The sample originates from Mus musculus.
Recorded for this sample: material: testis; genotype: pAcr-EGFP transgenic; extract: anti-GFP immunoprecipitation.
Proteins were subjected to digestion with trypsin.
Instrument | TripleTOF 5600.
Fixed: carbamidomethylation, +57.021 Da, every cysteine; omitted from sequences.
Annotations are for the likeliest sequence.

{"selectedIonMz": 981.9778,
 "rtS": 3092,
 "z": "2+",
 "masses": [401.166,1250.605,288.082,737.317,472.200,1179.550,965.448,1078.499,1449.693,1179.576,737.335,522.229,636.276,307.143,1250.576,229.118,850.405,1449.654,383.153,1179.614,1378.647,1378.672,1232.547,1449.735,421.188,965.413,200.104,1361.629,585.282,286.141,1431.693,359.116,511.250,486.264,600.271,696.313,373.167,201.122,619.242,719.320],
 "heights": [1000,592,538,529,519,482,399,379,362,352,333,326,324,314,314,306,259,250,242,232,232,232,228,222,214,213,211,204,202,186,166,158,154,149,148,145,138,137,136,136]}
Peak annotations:
m/z 200.104: internal AQ
m/z 201.122: a2+
m/z 229.118: b2+
m/z 286.141: b3+
m/z 288.082: internal DGD
m/z 307.143: y2+
m/z 383.153: b4-H2O+
m/z 401.166: b4+
m/z 421.188: y3+
m/z 522.229: y4+
m/z 585.282: b6+
m/z 619.242: y5-NH3+
m/z 636.276: y5+
m/z 696.313: b7-NH3+
m/z 719.320: y6-H2O+
m/z 737.317: y6+
m/z 850.405: y7+
m/z 965.448: y8+
m/z 1078.499: y9+
m/z 1179.576: y10+
m/z 1250.605: y11+
m/z 1361.629: y12-NH3+
m/z 1378.672: y12+
m/z 1431.693: y13-H2O+
m/z 1449.693: y13+
Candidates, best first:
- IDGDIAQATLDITNTNCK (prob. 0.99)
Elemental formula: C80H135N23O32S | Calculated mass: 1961.9364 Da | Matched intensity: 68% | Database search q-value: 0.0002 | Taxon: Mus musculus | Precursor neutral mass: 1961.941 Da | Order not shown by the fragments: I1-D2, C17-K18